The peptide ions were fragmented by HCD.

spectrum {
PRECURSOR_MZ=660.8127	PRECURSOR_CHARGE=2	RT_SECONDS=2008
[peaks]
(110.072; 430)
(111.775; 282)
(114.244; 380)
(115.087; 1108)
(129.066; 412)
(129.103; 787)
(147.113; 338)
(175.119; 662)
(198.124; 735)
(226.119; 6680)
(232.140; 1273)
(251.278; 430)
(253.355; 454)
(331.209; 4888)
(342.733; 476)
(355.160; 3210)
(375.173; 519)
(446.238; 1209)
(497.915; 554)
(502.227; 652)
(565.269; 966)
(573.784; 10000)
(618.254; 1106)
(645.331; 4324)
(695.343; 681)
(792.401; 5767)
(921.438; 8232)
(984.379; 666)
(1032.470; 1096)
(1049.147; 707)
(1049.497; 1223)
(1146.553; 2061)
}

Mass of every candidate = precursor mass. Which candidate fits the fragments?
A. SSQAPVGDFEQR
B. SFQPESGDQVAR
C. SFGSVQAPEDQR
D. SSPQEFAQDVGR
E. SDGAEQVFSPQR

D, namely SSPQEFAQDVGR.

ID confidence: confident
Ions assigned: 175.119: y1, 198.124: PQ-CO internal, 226.119: PQ internal, 232.140: y2, 331.209: y3, 355.160: PQE internal, 446.238: y4, 502.227: PQEF internal, 565.269: y10-NH3^2, 573.784: y10^2, 645.331: y6, 792.401: y7, 921.438: y8, 1032.470: y9-NH3, 1049.497: y9, 1146.553: y10